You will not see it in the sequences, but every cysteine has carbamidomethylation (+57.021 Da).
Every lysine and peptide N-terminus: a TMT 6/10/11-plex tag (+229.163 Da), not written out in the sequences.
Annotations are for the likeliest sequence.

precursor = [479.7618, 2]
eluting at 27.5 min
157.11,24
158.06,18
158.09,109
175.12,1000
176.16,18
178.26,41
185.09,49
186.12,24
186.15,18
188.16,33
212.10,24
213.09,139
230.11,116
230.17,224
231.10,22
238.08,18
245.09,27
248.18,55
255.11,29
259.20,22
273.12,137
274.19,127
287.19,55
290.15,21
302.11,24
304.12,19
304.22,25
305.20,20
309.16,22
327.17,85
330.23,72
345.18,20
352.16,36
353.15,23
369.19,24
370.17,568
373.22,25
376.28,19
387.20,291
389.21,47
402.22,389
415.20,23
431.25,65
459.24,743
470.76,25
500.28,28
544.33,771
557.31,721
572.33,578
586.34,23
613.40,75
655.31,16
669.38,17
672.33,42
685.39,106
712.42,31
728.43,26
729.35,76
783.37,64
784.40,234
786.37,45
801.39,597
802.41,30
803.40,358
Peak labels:
175.12 y1
290.15 y2
387.20 y3
500.28 y4
557.31 y5
672.33 y6
287.19 b1
402.22 b2
459.24 b3
572.33 b4
669.38 b5
784.40 b6
157.11 y1-H2O
158.09 y1-NH3
273.12 y2-NH3
369.19 y3-H2O
370.17 y3-NH3
655.31 y6-NH3
259.20 a1
431.25 a3
544.33 a4
470.76 p-H2O++
185.09 int PD-CO
213.09 int PD
230.17 intact tag
Best candidate: GDGIPDR
Assignment confidence: confident, 99%
Modifications: only the fixed ones | Elemental formula: C37[13C]4H68N11[15N]O14 | Mass error: +0.8 ppm | Matched intensity: 72% | From protein: Pre-B lymphocyte protein 3 (I79_021935, G3IDZ1) | Protein's organism: Cricetulus griseus | Observed mass: 957.509 Da | Residues whose order the peaks leave open: none

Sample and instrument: In terms of species, the sample is from Cricetulus griseus. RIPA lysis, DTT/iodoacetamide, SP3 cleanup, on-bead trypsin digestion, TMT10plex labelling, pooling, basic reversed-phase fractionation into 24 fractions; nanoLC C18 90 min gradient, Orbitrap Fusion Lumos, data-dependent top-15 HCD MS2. Conditions of this sample: tmt channels: CHO-K1-IgG cells, CHL-YN-IgG cells, lung tissue (triplicates); fraction: 12. Proteins were subjected to digestion with trypsin. Fragmentation by HCD; spectra measured on Orbitrap Fusion Lumos.